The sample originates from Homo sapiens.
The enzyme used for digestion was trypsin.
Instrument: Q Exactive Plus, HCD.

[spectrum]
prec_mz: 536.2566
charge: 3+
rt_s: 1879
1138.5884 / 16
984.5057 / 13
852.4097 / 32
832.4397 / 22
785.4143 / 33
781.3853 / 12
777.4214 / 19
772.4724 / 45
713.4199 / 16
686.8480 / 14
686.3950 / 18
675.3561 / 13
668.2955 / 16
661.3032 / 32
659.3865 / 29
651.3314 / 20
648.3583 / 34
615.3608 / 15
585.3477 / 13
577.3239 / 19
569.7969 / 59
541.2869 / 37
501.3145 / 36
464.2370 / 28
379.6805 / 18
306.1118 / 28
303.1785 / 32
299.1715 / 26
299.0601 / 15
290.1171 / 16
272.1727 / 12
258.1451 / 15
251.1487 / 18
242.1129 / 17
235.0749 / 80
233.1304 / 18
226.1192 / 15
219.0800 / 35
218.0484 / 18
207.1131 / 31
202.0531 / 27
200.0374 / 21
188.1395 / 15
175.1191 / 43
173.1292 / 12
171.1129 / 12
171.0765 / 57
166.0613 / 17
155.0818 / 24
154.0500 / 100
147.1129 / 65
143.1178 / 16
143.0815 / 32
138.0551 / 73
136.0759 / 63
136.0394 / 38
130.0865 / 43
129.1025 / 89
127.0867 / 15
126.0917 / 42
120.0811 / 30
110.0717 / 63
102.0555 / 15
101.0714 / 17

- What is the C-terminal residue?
  Lysine (K).

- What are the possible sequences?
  {"SM(+15.99)AYGPAQHAISTEK": 0.99}

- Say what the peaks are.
  Q immonium 101.07
E immonium 102.06
H immonium 110.07
y1-H2O 129.10
y1-NH3 130.09
Y immonium 136.08
y1 147.11
b2-CH4SO 171.08
GPA internal 226.12
b2 235.07
b3-CH4SO 242.11
y2-H2O 258.15
b3 306.11
y4 464.24
y10²⁺ 541.29
y11²⁺ 569.80
y5 577.32
y6 648.36
y12²⁺ 651.33
y13²⁺ 686.85
y7 785.41
y9 984.51
y11 1138.59

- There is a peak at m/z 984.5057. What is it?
  m/z 984.5057 is labelled y9, which refers to the last 9 residues (AQHAISTEK), charge 1+.

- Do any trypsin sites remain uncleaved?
  It has none.